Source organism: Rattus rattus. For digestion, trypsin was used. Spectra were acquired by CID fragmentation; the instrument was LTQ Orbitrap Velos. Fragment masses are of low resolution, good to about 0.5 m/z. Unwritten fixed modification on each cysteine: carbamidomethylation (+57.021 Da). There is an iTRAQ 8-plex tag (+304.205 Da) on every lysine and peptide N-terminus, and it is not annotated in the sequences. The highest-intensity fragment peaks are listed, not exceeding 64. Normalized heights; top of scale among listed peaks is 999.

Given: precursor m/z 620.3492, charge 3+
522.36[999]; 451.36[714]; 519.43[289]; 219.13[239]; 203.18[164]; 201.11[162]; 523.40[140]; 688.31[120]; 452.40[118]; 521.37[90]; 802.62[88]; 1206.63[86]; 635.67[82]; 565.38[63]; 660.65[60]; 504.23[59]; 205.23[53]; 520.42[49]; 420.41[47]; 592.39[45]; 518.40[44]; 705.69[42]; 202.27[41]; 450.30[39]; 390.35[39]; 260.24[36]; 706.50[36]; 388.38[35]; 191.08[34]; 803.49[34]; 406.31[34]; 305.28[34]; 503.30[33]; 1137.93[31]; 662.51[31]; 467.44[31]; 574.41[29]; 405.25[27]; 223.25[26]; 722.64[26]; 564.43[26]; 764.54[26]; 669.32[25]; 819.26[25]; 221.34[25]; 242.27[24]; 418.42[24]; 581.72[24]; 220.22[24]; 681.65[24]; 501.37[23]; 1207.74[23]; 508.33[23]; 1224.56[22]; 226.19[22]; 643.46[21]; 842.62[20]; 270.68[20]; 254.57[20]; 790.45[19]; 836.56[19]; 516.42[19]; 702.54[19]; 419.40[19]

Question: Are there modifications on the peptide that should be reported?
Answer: Negative.

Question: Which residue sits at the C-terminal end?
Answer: Lysine, i.e. K.

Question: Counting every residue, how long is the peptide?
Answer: Length: 12 residues.

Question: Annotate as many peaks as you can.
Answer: 406.31 b1, 451.36 y1, 452.40 y1 13C, 501.37 b2-H2O, 519.43 b2, 520.42 b2 13C, 522.36 y2, 523.40 y2 13C, 635.67 y3, 722.64 y4, 802.62 b5, 803.49 b5 13C, 1206.63 b9-H2O, 1207.74 b9-H2O 13C, 1224.56 b9

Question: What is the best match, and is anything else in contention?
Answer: TLPADYGDSLAK (almost certain)

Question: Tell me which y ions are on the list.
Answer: y1, y2, y3 and y4.

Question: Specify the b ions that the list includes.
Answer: b1, b2, b5 and b9.